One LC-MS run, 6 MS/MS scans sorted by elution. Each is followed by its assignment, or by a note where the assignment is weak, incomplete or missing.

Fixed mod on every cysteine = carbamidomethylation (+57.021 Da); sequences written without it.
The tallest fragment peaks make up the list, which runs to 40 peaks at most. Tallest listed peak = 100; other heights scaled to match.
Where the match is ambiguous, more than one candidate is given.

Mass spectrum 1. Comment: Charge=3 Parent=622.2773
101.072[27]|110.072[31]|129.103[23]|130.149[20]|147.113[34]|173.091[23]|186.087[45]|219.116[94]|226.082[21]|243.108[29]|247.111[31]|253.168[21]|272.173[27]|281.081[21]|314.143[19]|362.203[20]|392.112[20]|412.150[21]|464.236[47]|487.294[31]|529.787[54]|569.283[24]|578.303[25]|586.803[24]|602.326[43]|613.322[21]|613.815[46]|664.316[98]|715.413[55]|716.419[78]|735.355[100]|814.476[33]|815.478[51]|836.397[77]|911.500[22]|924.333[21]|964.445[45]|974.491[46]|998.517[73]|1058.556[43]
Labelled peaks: 147.113 [y1 +K], 464.236 [y4 +TSE], 664.316 [y6 +AE], 735.355 [y7 +A], 836.397 [y8 +T], 964.445 [y10 +GA], 186.087 [b2 +AN], 314.143 [b3 +Q], 129.103 [y1-H2O], 173.091 [y3-H2O²⁺], 101.072 [Q immonium]
Peptide call: ANQNEENTGATAAETSEK (fairly high)
Modified residues: none
Cleavages seen: 8 of 17
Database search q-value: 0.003

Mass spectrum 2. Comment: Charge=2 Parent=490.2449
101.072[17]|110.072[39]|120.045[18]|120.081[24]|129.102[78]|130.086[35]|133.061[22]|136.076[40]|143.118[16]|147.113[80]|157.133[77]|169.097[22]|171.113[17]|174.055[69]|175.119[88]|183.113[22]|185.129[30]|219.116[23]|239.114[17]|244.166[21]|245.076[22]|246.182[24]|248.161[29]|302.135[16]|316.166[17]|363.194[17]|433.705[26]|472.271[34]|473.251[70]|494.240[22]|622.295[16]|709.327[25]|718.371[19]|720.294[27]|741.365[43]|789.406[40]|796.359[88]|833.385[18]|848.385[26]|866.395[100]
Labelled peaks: nothing assigned
Peptide call: unidentified

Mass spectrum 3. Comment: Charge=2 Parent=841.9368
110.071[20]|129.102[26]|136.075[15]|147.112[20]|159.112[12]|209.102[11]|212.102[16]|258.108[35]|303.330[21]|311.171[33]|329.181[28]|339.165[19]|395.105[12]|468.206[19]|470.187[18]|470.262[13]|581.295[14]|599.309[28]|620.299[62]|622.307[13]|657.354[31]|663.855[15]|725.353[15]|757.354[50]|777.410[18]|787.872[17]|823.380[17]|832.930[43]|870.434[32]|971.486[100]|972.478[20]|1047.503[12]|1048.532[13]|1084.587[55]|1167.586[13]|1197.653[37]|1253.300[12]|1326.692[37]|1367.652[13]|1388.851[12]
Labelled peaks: 147.112 [y1 +K], 620.299 [y6], 757.354 [y7 +H], 870.434 [y8 +L], 971.486 [y9 +T], 1084.587 [y10 +I], 1197.653 [y11 +L], 1326.692 [y12 +E], 663.855 [y12²⁺], 777.410 [y15²⁺ +AGV], 258.108 [b3 +EAG], 599.309 [b6 +VEL], 129.102 [y1-H2O], 339.165 [b4-H2O], 468.206 [b5-H2O], 581.295 [b6-H2O], 832.930 [precursor-H2O²⁺], 110.071 [H immonium]
Peptide call: EAGVELITLHGSQNSK (high)
Modified residues: none
Cleavages seen: 10 of 15
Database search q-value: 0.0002

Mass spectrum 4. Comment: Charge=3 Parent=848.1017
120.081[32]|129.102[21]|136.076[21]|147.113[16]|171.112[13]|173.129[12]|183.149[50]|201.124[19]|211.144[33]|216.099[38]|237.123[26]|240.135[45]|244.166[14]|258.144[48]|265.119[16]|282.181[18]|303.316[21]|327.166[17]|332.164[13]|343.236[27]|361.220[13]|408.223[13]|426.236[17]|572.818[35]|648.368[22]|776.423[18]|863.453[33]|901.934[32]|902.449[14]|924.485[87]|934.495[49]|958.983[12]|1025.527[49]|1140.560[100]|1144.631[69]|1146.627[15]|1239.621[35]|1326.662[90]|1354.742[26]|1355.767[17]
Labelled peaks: 361.220 [y3 +VSR], 648.368 [y6 +SSL], 776.423 [y7 +Q], 863.453 [y8 +S], 934.495 [y9 +A], 1144.631 [y11 +PL], 572.818 [y11²⁺], 265.119 [b2 +TY], 237.123 [a2], 282.181 [internal-APL], 120.081 [F immonium], 136.076 [Y immonium]
Peptide call: TYSFSSSVSGNAPLPLASQSSLVSR (fairly high)
Modified residues: none
Cleavages seen: 7 of 24
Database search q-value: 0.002

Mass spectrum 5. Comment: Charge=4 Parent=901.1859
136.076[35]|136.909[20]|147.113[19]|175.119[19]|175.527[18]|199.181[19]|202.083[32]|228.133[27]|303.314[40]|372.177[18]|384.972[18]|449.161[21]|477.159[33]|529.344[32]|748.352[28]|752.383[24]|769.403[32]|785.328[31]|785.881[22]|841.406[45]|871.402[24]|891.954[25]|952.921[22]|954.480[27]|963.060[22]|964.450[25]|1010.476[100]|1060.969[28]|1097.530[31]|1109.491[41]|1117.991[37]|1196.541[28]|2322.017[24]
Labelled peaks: 175.119 [y1 +R], 785.328 [y5], 1196.541 [y9], 871.402 [y14²⁺], 1060.969 [y17²⁺ +SEY], 1117.991 [y18²⁺ +N], 841.406 [b7], 954.480 [b8 +L], 136.076 [Y immonium]
Peptide call: LEQQVNELVNSINSEYGNLNFSPVQHYYM(+15.99)R (fairly high)
Modified residues: oxidation on M29
Cleavages seen: 8 of 29
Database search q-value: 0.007

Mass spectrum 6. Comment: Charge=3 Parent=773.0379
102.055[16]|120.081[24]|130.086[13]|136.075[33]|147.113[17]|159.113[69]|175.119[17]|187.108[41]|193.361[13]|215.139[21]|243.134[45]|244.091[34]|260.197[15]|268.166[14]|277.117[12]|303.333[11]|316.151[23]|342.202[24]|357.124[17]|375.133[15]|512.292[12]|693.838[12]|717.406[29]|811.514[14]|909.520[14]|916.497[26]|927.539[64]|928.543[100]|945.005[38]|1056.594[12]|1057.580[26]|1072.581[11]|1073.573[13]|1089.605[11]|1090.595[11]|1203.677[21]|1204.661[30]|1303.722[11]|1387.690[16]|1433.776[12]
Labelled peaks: 147.113 [y1 +K], 260.197 [y2 +I], 909.520 [y7], 1072.581 [y8 +Y], 244.091 [b2 +EN], 375.133 [b3 +M], 130.086 [y1-NH3], 357.124 [b3-H2O], 102.055 [a1], 120.081 [F immonium], 136.075 [Y immonium]
Peptide call: ENMVITNEPGCYFNQFLIK (fairly high)
Modified residues: only the fixed ones
Cleavages seen: 6 of 18
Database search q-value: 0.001

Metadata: Proteins were proteolysed with trypsin. Ions fragmented via HCD.